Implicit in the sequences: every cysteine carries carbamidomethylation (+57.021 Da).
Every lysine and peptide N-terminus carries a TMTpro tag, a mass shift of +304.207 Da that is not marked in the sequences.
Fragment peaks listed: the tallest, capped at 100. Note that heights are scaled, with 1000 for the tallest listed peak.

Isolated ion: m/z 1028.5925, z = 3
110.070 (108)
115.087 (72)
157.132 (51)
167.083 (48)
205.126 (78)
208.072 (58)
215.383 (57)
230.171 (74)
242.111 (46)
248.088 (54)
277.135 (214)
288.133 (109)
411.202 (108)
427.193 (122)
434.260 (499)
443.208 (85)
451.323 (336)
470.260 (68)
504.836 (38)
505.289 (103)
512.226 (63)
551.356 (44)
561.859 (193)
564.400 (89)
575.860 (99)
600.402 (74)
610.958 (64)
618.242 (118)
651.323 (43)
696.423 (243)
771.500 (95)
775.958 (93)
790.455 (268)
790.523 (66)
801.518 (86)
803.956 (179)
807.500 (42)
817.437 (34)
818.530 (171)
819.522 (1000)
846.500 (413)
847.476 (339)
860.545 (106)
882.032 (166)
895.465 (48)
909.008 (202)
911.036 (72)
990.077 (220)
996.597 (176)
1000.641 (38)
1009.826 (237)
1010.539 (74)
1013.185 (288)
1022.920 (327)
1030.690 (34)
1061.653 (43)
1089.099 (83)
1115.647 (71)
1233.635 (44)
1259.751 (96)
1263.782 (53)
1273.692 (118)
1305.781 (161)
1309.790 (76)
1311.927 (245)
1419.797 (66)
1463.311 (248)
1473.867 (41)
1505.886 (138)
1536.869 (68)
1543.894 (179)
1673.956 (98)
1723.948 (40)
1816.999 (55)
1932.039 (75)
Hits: {"EAVKNLEWIAGGTWTPSALK": "99%"}
Chemical formula: C124[13C]21H230N28[15N]6O38; From protein: Collagen alpha-2(VI) chain (COL6A2, P12110); Residues: 689-708; Protein's organism: Homo sapiens; Stretches of unproven order: V3-N5, E7-W8, G11-T15, P16-A18
Fragment matches: 434.260 = b1+ | 451.323 = y1+ | 505.289 = b2+ | 564.400 = y2+ | 575.860 = b5++ | 801.518 = y5-H2O+ | 819.522 = y5+ | 846.500 = b9++ | 882.032 = b10++ | 1022.920 = p-NH3+++ | 1263.782 = b6+ | 1505.886 = y12+ | 1673.956 = b9-H2O+

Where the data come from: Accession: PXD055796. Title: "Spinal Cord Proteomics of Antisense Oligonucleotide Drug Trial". Sample source (organism): Homo sapiens. Sample details: run type: fraction series; material: spinal cord tissue; extract: high-pH reversed-phase peptide fraction; fraction: 28. Protease: trypsin. Acquisition: HCD on Orbitrap Astral.